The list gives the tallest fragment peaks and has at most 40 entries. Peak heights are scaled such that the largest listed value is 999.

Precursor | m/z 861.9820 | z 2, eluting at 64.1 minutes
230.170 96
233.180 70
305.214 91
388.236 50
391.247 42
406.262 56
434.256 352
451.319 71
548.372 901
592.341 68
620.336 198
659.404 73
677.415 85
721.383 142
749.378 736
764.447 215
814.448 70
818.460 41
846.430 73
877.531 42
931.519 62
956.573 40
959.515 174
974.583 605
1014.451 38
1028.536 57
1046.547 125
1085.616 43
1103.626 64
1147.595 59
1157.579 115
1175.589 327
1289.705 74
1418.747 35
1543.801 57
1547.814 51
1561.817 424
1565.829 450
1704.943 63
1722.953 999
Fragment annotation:
y1 +K[+304.2071]: 451.319
y2 +P: 548.372
y3 +E: 677.415
y4 +S: 764.447
y5 +L: 877.531
y6 +P: 974.583
y7 +E: 1103.626
y8 +W: 1289.705
b1 +[+304.2071]-E: 434.256
b2 +W: 620.336
b3 +E: 749.378
b4 +P: 846.430
b5 +L: 959.515
b6 +S: 1046.547
b7 +E: 1175.589
y3-18: 659.404
y6-18: 956.573
y7-18: 1085.616
b6-18: 1028.536
b7-18: 1157.579
a1: 406.262
a2: 592.341
a3: 721.383
a5: 931.519
a7: 1147.595
p: 1722.953
tag ion: 305.214
Sequence: [+304.2071]-EWEPLSEPK[+304.2071]
How sure: 0.99
Alternatives: none in contention
PTMs: a TMTpro tag on the N-terminus and a TMTpro tag on K9; Chemical formula: C67[13C]14H125N13[15N]4O23; Precursor error: +0.5 ppm; Share of listed intensity explained: 80%; Bonds covered: 8 of 8; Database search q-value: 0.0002; Source protein: Calcium/calmodulin-dependent protein kinase kinase 2 (Camkk2, O88831); Location: 523-531

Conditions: Organism of origin: Rattus norvegicus. The sample: material: hippocampus; time: aged (70 weeks old at start); tmt mix: ethanol gavage and water gavage rats; fraction: 20. Proteins were proteolysed with trypsin. The instrument was Q Exactive HF.